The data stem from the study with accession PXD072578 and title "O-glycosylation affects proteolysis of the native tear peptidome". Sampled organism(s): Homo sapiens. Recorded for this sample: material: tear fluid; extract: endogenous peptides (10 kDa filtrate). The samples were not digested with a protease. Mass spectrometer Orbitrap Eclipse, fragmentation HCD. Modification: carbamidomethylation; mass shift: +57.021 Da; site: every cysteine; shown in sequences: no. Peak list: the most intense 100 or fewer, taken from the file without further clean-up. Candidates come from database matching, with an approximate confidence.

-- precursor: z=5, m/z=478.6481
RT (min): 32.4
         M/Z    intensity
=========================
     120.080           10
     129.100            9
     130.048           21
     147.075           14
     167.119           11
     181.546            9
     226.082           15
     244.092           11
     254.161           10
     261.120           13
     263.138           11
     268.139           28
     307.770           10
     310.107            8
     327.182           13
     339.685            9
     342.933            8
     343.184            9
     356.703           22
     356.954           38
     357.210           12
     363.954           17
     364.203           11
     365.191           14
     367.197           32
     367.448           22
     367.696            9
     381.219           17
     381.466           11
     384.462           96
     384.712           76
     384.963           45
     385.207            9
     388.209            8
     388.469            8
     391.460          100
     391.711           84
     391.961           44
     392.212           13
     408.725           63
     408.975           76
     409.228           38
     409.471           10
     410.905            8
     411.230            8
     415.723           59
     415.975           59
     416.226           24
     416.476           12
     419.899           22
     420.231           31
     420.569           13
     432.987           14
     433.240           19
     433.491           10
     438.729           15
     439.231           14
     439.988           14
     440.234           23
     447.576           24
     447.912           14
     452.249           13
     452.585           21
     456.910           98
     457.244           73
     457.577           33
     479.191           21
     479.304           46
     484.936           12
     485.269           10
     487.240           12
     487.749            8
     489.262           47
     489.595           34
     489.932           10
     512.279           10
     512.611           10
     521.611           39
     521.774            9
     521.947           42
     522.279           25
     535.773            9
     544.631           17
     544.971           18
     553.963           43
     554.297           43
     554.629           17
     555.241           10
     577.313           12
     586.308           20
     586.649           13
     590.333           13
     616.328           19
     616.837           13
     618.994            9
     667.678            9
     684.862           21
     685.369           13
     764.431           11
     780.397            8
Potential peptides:
1. (-17.03)-QRPPKPGGHHRHPPPPPFQNQ (0.99)
Mods: cyclisation to pyroglutamate on the N-terminus
Precursor mass error: -2.5 ppm
Backbone bonds with an ion: 12 of 20
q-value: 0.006
Protein: Proline-rich protein 4 (PRR4, Q16378)
Protein positions: 71-91
Taxon: Homo sapiens
Order taken from the database: Q1-R2, P4-K5, P6-R11, P17-F18
Peak labels: 120.08 (Imm-F), 130.05 (y1-NH3), 147.08 (y1), 244.09 (y2-NH3), 261.12 (y2), 268.14 (b2), 364.20 (b7-NH3^2), 365.19 (b3), 411.23 (b11^3), 439.23 (int PPPF), 456.91 (b12^3), 457.24 (b12^3 iso1), 457.58 (b12^3 iso2), 479.30 (int RPPK), 489.26 (b13^3), 489.60 (b13^3 iso1), 489.93 (b13^3 iso2), 521.61 (b14^3), 521.95 (b14^3 iso1), 522.28 (b14^3 iso2), 553.96 (b15^3), 554.30 (b15^3 iso1), 554.63 (b15^3 iso2), 586.31 (b16^3), 590.33 (b5), 616.33 (b11^2), 667.68 (b18^3), 684.86 (b12^2), 685.37 (b12^2 iso1)